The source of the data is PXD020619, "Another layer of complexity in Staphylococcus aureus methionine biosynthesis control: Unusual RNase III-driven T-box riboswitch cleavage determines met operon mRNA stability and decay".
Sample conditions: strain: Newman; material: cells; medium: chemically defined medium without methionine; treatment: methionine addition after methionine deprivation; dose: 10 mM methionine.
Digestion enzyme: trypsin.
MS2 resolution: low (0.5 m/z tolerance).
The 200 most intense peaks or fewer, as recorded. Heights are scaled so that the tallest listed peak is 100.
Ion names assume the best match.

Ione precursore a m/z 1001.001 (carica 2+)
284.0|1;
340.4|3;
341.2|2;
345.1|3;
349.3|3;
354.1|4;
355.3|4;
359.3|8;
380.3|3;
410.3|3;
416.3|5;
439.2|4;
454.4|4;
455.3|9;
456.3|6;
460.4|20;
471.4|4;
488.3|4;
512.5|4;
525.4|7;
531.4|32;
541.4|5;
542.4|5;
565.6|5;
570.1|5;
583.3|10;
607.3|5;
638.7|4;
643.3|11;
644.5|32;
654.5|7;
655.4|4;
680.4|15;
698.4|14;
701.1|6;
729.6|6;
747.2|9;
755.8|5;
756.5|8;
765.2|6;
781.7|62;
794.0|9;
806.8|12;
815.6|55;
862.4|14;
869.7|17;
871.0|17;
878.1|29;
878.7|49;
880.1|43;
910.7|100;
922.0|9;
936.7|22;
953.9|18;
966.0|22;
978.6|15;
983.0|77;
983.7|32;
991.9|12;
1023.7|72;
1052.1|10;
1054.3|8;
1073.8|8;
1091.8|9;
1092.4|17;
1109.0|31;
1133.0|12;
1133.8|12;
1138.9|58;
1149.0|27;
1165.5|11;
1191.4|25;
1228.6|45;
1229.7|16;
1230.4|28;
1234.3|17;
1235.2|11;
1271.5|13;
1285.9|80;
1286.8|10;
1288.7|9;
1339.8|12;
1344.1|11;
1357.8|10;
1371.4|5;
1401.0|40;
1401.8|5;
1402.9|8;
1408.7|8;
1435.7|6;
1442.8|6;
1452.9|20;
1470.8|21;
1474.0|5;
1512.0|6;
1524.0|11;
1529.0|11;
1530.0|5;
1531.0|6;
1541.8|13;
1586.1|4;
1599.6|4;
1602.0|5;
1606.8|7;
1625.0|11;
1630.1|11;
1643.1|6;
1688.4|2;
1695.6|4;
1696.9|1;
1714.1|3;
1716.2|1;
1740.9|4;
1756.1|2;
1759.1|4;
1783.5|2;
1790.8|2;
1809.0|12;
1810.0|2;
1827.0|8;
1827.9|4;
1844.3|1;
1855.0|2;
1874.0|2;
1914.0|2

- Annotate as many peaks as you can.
  359.3 y3 +AIR, 460.4 y4 +T, 531.4 y5 +A, 644.5 y6 +L, 781.7 y7 +H, 910.7 y8 +E, 1023.7 y9 +I, 512.5 y9²⁺, 1138.9 y10 +D, 570.1 y10²⁺, 1285.9 y11 +F, 1401.0 y12 +D, 701.1 y12²⁺, 1529.0 y13 +Q, 765.2 y13²⁺, 1630.1 y14 +T, 815.6 y14²⁺, 1759.1 y15 +E, 880.1 y15²⁺, 936.7 y16²⁺ +I, 978.6 b8, 1357.8 b11 +IEH, 1470.8 b12 +L, 1541.8 b13 +A, 1827.0 b16 +TAI, 1740.9 y15-H2O, 871.0 y15-H2O²⁺, 1855.0 y16-NH3, 355.3 b3-NH3, 455.3 b4-H2O, 583.3 b5-H2O, 698.4 b6-H2O, 1339.8 b11-H2O, 1452.9 b12-H2O, 1625.0 b14-H2O, 1696.9 b15-NH3, 1809.0 b16-H2O, 1442.8 a12, 1286.8 y11 iso1, 1401.8 y12 iso1, 1530.0 y13 iso1, 1827.9 b16 iso1

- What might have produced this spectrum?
  EIETQDFDIEHLATAIR - 99%

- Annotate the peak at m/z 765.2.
  That's y13²⁺ at m/z 765.2, in other words the last 13 residues (QDFDIEHLATAIR), charge 2+.

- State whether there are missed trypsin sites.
  Count: 0.